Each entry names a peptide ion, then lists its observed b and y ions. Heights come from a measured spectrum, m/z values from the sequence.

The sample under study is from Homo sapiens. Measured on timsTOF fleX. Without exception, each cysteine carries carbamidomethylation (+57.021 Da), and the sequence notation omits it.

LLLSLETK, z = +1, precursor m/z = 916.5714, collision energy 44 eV
227.1754	79	b2
377.2031	99	y3
540.3755	51	b5
577.3192	100	y5
669.4182	69	b6
690.4033	60	y6
770.4658	44	b7

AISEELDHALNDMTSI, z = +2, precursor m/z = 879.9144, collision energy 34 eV
272.1605	72	b3
320.1816	76	y3
401.2031	80	b4
451.2221	93	y4
530.2457	100	b5
566.2490	66	y5
643.3297	51	b6
680.2920	76	y6
758.3567	85	b7
793.3760	13	y7
864.4131	38	y8
895.4156	48	b8
966.4527	28	b9
1001.4720	98	y9
1079.5367	55	b10
1193.5797	53	b11
1229.5830	79	y11
1308.6067	59	b12
1439.6471	23	b13

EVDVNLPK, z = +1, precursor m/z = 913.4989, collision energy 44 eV
244.1656	100	y2
344.1452	59	b3
443.2137	59	b4
471.2926	42	y4
557.2566	62	b5
570.3610	66	y5
670.3406	79	b6
685.3879	47	y6
784.4564	9	y7

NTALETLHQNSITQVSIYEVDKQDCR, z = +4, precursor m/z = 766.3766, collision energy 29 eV
216.0979	48	b2
287.1350	34	b3
335.1496	39	y2
400.2191	66	b4
460.7164	44	y7^2
561.7805	19	b10^2
578.2351	12	y4
605.2966	41	b11^2
606.7693	5	y9^2
630.3093	15	b6
663.3113	41	y10^2
706.3301	38	y5
706.8274	27	y11^2
743.3934	73	b7
756.3616	65	y12^2
820.3909	64	y13^2
825.9259	35	b15^2
870.9147	100	y14^2
920.4254	32	y7
927.4567	13	y15^2
1008.5109	12	b9
1049.4680	27	y8
1212.5314	16	y9

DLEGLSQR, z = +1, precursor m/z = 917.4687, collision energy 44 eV
390.2096	100	y3
415.1823	50	b4
560.3151	28	y5
743.3570	22	b7
802.4418	30	y7

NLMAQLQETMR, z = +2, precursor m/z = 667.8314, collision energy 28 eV
407.2071	67	y3
430.2119	84	b4
558.2704	44	b5
664.3083	75	y5
671.3545	63	b6
777.3923	100	y6
905.4509	94	y7
976.4880	31	y8
1029.5034	68	b9
1107.5286	42	y9
1160.5438	9	b10

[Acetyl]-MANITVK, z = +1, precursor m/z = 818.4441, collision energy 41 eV
359.1384	83	b3
460.3130	36	y4
472.2224	97	b4
573.2701	74	b5
672.3385	100	b6

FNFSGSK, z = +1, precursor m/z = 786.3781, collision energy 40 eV
262.1186	85	b2
291.1663	91	y3
378.1983	52	y4
496.2191	57	b4
525.2667	100	y5
553.2405	42	b5
639.3097	86	y6
640.2725	28	b6

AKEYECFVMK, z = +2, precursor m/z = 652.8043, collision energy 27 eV
278.1533	100	y2
377.2217	45	y3
492.2453	61	b4
621.2878	53	b5
684.3207	75	y5
813.3633	94	y6
928.3869	42	b7
976.4267	86	y7
1027.4553	45	b8
1105.4692	42	y8

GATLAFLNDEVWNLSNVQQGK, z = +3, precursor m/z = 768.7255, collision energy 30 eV
414.2347	58	b5
460.2514	55	y4
559.3198	50	y5
561.3031	51	b6
587.3042	30	y10^2
673.3628	73	y6
674.3872	55	b7
760.3948	62	y7
872.4366	100	y15^2
945.9709	28	y16^2
987.5218	29	y9
1131.5681	46	b11

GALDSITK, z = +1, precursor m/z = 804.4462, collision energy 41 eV
357.1768	40	b4
361.2445	48	y3
444.2089	68	b5
448.2766	55	y4
557.2930	96	b6
563.3035	100	y5
676.3876	51	y6